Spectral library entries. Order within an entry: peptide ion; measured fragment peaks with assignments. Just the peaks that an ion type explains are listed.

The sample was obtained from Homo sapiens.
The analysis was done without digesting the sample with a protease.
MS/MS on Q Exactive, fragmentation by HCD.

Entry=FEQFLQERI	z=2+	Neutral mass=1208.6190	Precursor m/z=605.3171
84.0449 <18%> (imm(E-18))
86.0970 <28%> (imm(L/I))
101.0714 <41%> (imm(Q))
120.0810 <100%> (imm(F))
249.1233 <73%> (a2)
277.1180 <44%> (b2)
288.2021 <15%> (y2)
405.1759 <28%> (b3)
417.2458 <21%> (y3)
458.2571 <33%> (y7-18(2+))
545.3046 <55%> (y4)
658.3881 <55%> (y5)
805.4557 <75%> (y6)
916.4912 <19%> (y7-17)
933.5144 <80%> (y7)
1062.5590 <11%> (y8)
Estimated confidence: almost certain

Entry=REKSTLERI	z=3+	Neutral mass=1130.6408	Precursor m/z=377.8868
84.0450 <22%> (imm(E-18))
84.0815 <57%> (imm(K-17))
86.0971 <100%> (imm(L/I))
102.0554 <48%> (imm(E))
132.1022 <21%> (y1)
242.1376 <16%> (b4-18(2+))
286.1496 <13%> (b2)
372.2161 <16%> (p-17(3+))
414.2462 <29%> (b3)
417.2461 <53%> (y3)
492.2639 <17%> (b8-17(2+))
631.3787 <18%> (y5)
Estimated confidence: almost certain

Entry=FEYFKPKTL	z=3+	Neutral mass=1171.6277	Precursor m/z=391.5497
84.0450 <8%> (imm(E-18))
84.0813 <21%> (imm(K-17))
86.0970 <70%> (imm(L/I))
102.0553 <8%> (imm(E))
120.0809 <100%> (imm(F))
132.1019 <17%> (y1)
136.0756 <17%> (imm(Y))
249.1231 <16%> (a2)
277.1178 <16%> (b2)
458.2974 <17%> (y4)
504.2805 <11%> (y8-18(2+))
586.3903 <8%> (y5)
Estimated confidence: almost certain

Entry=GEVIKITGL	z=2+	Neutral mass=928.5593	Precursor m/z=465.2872
72.0815 <62%> (imm(V))
84.0814 <26%> (imm(K-17))
86.0970 <100%> (imm(L/I))
102.0554 <7%> (imm(E))
132.1020 <32%> (y1)
159.0765 <57%> (a2)
185.1648 <14%> (int(VI-28))
187.0714 <76%> (b2)
189.1233 <18%> (y2)
213.1595 <8%> (int(VI))
215.1388 <7%> (int(IT))
242.1870 <11%> (int(IK))
286.1395 <22%> (b3)
290.1709 <7%> (y3)
341.2545 <6%> (int(VIK))
355.2713 <6%> (int(IKI))
371.2296 <6%> (b7(2+))
372.2570 <6%> (y7(2+))
454.3393 <12%> (int(VIKI))
531.3502 <46%> (y5)
644.4334 <50%> (y6)
743.5005 <30%> (y7)
Estimated confidence: almost certain